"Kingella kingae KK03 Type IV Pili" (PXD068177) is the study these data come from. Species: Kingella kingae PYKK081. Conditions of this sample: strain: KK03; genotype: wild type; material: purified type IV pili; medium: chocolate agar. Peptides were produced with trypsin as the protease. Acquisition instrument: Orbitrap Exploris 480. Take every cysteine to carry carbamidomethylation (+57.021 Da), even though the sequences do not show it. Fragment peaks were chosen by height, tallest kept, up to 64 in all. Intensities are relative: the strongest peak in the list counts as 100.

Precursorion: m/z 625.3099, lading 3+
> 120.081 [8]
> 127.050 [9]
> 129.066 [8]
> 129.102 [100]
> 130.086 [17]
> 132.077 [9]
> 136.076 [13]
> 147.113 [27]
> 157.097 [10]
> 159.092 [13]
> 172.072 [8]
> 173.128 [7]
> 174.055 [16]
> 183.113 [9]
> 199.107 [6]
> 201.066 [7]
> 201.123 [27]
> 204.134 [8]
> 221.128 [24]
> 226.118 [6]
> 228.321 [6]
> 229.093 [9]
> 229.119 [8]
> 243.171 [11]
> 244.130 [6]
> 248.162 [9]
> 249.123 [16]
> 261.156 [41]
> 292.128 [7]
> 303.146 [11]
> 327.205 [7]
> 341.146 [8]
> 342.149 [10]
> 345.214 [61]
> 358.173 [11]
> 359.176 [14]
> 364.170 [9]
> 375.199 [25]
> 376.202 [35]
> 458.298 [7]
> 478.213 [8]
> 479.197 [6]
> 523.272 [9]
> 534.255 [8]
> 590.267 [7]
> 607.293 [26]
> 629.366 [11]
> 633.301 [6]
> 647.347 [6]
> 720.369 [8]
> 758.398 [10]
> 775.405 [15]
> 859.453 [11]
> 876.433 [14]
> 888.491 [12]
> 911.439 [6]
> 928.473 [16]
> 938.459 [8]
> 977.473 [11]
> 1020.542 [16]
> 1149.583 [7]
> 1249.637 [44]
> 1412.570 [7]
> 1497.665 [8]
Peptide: NQETVYNHIQLSSANR, probability 0.90
Elemental formula: C78H124N26O28
Share of listed intensity explained: 6%
Backbone bonds with an ion: 4 of 15
Precursor neutral mass: 1872.908 Da
Fragment annotation:
| m/z | ion |
|---|---|
| 136.076 | immonium Y |
| 534.255 | y5 |
| 647.347 | y6 |
| 775.405 | y7 |
| 888.491 | y8 |